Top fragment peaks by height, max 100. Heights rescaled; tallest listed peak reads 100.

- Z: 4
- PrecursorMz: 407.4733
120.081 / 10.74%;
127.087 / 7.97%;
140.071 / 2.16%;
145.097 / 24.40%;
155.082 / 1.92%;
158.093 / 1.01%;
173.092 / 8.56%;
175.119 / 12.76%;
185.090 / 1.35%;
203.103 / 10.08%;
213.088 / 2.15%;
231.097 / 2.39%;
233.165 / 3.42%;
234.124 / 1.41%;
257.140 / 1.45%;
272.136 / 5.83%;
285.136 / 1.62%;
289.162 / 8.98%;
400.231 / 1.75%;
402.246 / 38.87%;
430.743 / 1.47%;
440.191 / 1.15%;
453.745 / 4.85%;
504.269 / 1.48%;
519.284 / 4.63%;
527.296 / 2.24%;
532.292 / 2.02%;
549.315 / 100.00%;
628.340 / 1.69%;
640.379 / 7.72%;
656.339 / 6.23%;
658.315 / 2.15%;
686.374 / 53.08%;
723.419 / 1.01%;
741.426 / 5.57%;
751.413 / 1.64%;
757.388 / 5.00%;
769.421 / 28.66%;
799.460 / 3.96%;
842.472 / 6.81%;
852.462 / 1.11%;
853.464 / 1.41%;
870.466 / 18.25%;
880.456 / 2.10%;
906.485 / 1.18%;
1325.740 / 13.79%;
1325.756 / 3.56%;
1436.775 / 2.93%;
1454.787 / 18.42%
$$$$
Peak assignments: 549.315 [y4], 686.374 [y5], 402.246 [y3], 769.421 [y13-H2O^2], 145.097 [a2], 1454.787 [y12], 1325.740 [y11], 175.119 [y1], 120.081 [immonium F], 203.103 [TE-CO internal], 289.162 [y2], 173.092 [b2], 272.136 [y2-NH3], 519.284 [y13^3], 799.460 [y6], 1436.775 [y12-H2O], 231.097 [TE internal], 213.088 [TE-H2O internal], 532.292 [y4-NH3], 155.082 [b2-H2O], 400.231 [y6^2], 285.136 [HF internal], 257.140 [HF-CO internal], 158.093 [y1-NH3]
Best match: ATEGDRVVLHFINR (prob. 99%)
Modified residues: none | Calculated monoisotopic mass: 1625.8638 Da | Intensity explained: 79% | Bonds covered: 9 of 13 | Source protein: Copper-containing nitrite reductase (NVIE_019250, A0A060HHW1) | Taxon: Nitrososphaera viennensis | Order not shown by the fragments: G4-V8

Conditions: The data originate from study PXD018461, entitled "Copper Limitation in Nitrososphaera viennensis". The sample was taken from Nitrososphaera viennensis EN76. Peptides were produced with trypsin as the protease. Recorded on Q Exactive Plus. Fragment peaks have been charge-reduced to 1+ wherever their charge could be determined.